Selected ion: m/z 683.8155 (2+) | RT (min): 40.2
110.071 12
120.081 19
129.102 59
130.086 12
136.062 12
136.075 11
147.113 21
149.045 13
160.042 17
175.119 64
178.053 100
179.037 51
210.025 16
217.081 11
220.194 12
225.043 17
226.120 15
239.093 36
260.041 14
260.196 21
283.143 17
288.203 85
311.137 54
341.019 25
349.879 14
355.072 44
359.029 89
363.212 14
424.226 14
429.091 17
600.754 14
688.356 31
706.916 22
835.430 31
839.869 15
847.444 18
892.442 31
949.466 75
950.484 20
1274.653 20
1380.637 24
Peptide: SSGGEGGFGDLDIR
Assignment confidence: 90%
Modified residues: none
Chemical formula: C56H87N17O23
Monoisotopic mass: 1365.6161 Da
Explained intensity: 28%
Protein match: Sodium/hydrogen exchanger (LOC552330, A0A7M7GNP7)
Location: 543-556
Observed mass: 1365.616 Da
Peak labels: imm. F = 120.081 | y1 = 175.119 | y2 = 288.203 | y6 = 688.356 | y7 = 835.430 | y8 = 892.442 | y9 = 949.466

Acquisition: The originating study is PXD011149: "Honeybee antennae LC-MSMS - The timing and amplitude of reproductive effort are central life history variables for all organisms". Sample origin: Apis mellifera. The protease here was trypsin. Spectrometer: Q Exactive.